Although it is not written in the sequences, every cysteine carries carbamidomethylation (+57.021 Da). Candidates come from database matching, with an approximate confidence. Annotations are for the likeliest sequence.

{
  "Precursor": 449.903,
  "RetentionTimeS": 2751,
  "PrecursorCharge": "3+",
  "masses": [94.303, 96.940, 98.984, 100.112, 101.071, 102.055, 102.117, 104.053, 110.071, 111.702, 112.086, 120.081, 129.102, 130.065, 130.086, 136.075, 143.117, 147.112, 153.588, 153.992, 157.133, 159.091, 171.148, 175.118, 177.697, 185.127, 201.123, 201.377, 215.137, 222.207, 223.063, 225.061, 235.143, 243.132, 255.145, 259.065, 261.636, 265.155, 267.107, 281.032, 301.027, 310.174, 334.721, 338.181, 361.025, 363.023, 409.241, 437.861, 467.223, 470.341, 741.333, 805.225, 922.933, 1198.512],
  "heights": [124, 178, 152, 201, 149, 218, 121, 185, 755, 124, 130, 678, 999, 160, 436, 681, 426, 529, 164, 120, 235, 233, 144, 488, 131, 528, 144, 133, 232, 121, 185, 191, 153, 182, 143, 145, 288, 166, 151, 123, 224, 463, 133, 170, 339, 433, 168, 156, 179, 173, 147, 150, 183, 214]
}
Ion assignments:
- 147.112: y(1) +K
- 310.174: y(2) +Y
- 409.241: y(3) +V
- 201.123: b(2) +LS
- 338.181: b(3) +H
- 467.223: b(4) +E
- 129.102: y(1)-H2O
- 130.086: y(1)-NH3
- 102.055: imm E
- 104.053: imm M
- 110.071: imm H
- 136.075: imm Y
Possible identities:
1. LSHEMVLEVYK (near certain)
Molecular formula: C61H98N14O18S
Monoisotopic mass: 1346.6904 Da
Explained intensity: 36%
Bond coverage: 6 of 10
Protein's organism: Nitrospira moscoviensis
Observed mass: 1346.687 Da
Stretches of unproven order: L1-S2, M5-E8

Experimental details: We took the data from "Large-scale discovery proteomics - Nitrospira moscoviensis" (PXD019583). organism=Nitrospira moscoviensis. Sample details: run type: fraction series; strain: M-1; genome: NZ_CP011801.1; material: cells; medium: NOB mineral salts medium with nitrite; setting: membrane bioreactor, steady state; extract: soluble protein fraction, high pH reversed-phase fractionated; fraction: high pH fraction 4. The proteins were cleaved with trypsin. Which instrument? Q Exactive.